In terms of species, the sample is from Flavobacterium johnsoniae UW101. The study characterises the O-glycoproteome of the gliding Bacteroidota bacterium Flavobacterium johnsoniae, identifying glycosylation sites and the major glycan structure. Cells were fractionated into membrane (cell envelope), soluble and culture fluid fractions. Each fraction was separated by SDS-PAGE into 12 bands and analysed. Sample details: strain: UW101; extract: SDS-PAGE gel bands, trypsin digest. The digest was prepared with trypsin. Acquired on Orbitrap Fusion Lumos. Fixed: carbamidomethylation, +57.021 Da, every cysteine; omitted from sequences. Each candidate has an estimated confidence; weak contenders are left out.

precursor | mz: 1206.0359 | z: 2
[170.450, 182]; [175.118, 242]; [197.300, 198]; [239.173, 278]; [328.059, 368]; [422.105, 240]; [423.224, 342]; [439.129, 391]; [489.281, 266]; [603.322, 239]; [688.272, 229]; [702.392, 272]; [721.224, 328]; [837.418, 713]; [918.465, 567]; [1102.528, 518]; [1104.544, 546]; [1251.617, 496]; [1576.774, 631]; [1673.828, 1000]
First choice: CDYANNPPLDFWSEVNSNLR
Match confidence: 99%
PTMs: only the fixed ones | Monoisotopic mass: 2410.0648 Da | Mass error: -3.1 ppm | Intensity explained: 75% | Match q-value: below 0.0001 | Protein match: Candidate alpha glycosidase Glycoside hydrolase family 13 (Fjoh_1208, A5FKN4) | Residues: 204-223
Fragment assignments:
ion	m/z
y1	175.118
internal PPLD	423.224
b3	439.129
y4	489.281
y5	603.322
y6	702.392
b6-NH3	721.224
y14++	837.418
y8	918.465
y9	1104.544
y10	1251.617
y13	1576.774
y14	1673.828